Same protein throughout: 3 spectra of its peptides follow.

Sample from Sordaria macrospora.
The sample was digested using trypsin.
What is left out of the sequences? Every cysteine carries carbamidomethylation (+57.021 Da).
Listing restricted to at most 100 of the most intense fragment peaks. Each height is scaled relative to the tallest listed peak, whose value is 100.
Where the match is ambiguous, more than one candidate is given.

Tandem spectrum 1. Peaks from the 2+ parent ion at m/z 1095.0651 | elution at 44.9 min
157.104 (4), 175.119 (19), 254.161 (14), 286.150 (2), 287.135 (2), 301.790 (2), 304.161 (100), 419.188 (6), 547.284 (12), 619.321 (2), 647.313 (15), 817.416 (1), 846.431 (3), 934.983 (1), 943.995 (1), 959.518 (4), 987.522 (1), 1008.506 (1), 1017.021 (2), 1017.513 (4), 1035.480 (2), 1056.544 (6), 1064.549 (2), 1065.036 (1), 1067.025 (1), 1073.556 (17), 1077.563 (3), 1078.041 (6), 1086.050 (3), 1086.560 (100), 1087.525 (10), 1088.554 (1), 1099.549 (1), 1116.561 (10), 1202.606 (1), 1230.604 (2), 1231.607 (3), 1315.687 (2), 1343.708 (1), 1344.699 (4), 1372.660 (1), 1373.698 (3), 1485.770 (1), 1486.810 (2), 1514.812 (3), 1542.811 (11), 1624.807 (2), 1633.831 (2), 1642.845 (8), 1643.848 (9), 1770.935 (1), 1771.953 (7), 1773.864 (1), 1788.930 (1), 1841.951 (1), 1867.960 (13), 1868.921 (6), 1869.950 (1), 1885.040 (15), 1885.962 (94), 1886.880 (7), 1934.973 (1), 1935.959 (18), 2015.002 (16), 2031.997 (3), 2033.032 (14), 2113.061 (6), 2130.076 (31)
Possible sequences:
  RPYTEGLGLENIGLEKDER: 0.99
Interpreted peaks: {"175.119": "y1", "304.161": "y2", "419.188": "y3", "547.284": "y4", "846.431": "y7", "959.518": "y8", "1073.556": "y9", "1202.606": "y10", "1315.687": "y11", "1485.770": "y13", "1542.811": "y14", "1935.959": "y17", "2033.032": "y18", "1017.021": "y18^2", "254.161": "b2", "647.313": "b5", "817.416": "b7", "987.522": "b9", "1116.561": "b10", "1230.604": "b11", "1343.708": "b12", "1642.845": "b15", "1770.935": "b16", "1885.962": "b17", "2015.002": "b18", "286.150": "y2-H2O", "287.135": "y2-NH3", "1056.544": "y9-NH3", "1008.506": "y18-NH3^2", "1099.549": "b10-NH3", "1867.960": "b17-H2O", "1868.921": "b17-NH3", "934.983": "b17-NH3^2", "619.321": "a5", "1086.050": "parent-H2O^2", "1086.560": "parent-NH3^2", "1231.607": "b11+i", "1643.848": "b15+i"}

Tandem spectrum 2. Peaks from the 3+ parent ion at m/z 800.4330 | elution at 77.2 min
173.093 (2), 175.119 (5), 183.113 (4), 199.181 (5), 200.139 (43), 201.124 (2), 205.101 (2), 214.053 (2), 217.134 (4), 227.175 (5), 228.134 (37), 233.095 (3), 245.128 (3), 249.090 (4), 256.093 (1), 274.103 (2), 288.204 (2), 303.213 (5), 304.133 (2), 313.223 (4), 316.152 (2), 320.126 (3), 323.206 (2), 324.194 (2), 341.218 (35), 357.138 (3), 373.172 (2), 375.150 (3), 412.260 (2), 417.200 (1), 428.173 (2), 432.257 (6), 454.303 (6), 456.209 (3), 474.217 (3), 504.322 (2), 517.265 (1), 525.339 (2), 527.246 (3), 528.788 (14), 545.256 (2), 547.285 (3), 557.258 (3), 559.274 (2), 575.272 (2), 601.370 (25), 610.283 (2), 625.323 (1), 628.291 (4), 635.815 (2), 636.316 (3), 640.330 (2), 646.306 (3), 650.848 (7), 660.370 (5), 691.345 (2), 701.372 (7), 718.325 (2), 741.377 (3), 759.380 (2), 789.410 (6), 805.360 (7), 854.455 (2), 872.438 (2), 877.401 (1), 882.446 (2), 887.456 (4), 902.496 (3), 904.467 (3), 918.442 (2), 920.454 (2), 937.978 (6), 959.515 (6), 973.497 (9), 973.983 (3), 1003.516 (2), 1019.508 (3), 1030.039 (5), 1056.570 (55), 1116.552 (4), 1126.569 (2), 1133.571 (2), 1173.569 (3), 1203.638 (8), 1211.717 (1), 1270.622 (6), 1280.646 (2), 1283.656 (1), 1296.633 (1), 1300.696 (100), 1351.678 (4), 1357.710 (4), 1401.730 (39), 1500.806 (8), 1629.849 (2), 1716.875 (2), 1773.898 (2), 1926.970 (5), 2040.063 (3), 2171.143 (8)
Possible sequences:
  NILIATGSEVTPFPGLEIDEKR: 0.99
Interpreted peaks: {"175.119": "y1", "303.213": "y2", "432.257": "y3", "547.285": "y4", "660.370": "y5", "789.410": "y6", "902.496": "y7", "959.515": "y8", "1056.570": "y9", "528.788": "y9^2", "1203.638": "y10", "1300.696": "y11", "650.848": "y11^2", "1401.730": "y12", "701.372": "y12^2", "1500.806": "y13", "1629.849": "y14", "1716.875": "y15", "1773.898": "y16", "887.456": "y16^2", "937.978": "y17^2", "973.497": "y18^2", "1030.039": "y19^2", "228.134": "b2", "341.218": "b3", "454.303": "b4", "525.339": "b5", "1283.656": "y11-NH3", "323.206": "b3-H2O", "324.194": "b3-NH3", "200.139": "a2", "313.223": "a3", "173.093": "internal-AT", "183.113": "internal-VT-H2O", "199.181": "internal-IL-CO", "201.124": "internal-VT", "217.134": "internal-PF-CO", "227.175": "internal-IL", "245.128": "internal-PF", "256.093": "internal-GSE-H2O", "274.103": "internal-GSE", "316.152": "internal-SEV", "373.172": "internal-DEK", "375.150": "internal-TGSE", "417.200": "internal-SEVT", "625.323": "internal-PGLEID"}
Probable co-eluting peptide: TMAFEVGM(ox)DPPFLK [z=2] - b2 233.095, b3 304.133, y4 504.322, y5 601.370, y8 920.454

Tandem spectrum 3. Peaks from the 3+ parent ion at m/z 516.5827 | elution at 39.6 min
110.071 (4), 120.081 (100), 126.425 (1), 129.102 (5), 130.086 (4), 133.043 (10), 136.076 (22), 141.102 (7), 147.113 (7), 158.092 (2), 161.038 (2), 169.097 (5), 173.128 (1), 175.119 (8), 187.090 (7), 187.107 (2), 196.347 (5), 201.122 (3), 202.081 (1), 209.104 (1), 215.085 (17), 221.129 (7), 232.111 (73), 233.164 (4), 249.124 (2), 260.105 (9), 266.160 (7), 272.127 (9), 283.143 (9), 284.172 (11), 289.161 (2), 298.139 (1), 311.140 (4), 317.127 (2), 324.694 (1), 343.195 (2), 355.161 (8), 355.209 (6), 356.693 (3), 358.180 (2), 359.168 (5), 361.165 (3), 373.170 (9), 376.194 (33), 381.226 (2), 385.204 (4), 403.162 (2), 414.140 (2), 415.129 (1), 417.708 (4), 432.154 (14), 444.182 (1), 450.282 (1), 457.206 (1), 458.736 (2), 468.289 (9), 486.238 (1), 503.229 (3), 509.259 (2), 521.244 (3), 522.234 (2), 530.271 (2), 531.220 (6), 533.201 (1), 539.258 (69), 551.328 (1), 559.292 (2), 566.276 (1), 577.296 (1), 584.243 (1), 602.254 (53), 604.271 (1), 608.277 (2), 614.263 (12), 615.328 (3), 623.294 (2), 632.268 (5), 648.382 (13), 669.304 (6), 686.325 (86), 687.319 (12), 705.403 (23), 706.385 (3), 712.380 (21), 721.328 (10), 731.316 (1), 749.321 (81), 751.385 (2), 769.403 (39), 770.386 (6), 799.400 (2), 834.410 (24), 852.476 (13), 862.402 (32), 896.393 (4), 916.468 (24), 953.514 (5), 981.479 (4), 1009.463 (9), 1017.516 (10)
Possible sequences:
  CVGDVTFGPM(ox)LAHK: 0.99
Interpreted peaks: {"147.113": "y1", "284.172": "y2", "355.209": "y3", "468.289": "y4", "615.328": "y5", "712.380": "y6", "356.693": "y6^2", "769.403": "y7", "385.204": "y7^2", "916.468": "y8", "458.736": "y8^2", "1017.516": "y9", "509.259": "y9^2", "260.105": "b2", "317.127": "b3", "432.154": "b4", "531.220": "b5", "632.268": "b6", "129.102": "y1-H2O", "130.086": "y1-NH3", "266.160": "y2-H2O", "450.282": "y4-H2O", "551.328": "y5-CH4SO", "648.382": "y6-CH4SO", "324.694": "y6-CH4SO^2", "705.403": "y7-CH4SO", "852.476": "y8-CH4SO", "953.514": "y9-CH4SO", "414.140": "b4-H2O", "614.263": "b6-H2O", "133.043": "a1", "232.111": "a2", "503.229": "a5", "604.271": "a6", "358.180": "internal-PM(ox)L", "373.170": "internal-GDVT", "566.276": "internal-PM(ox)LAH", "110.071": "imm. H", "120.081": "imm. F"}
Probable co-eluting peptide: GTDRGDFIFYSNR [z=3] - y1 175.119, y2 289.161, y3 376.194, y4 539.258, b6 602.254, y5 686.325, b7 749.321, b8 862.402

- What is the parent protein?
  Dihydrolipoyl dehydrogenase (SMACR_08297, A0A8S8ZJB7).

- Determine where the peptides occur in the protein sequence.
  NILIATGSEVTPFPGLEIDEKR (175-196), RPYTEGLGLENIGLEKDER (312-330), CVGDVTFGPMLAHK (348-361).

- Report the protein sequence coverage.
  Of the 504 residues in the protein, the peptides cover 55, or 11%.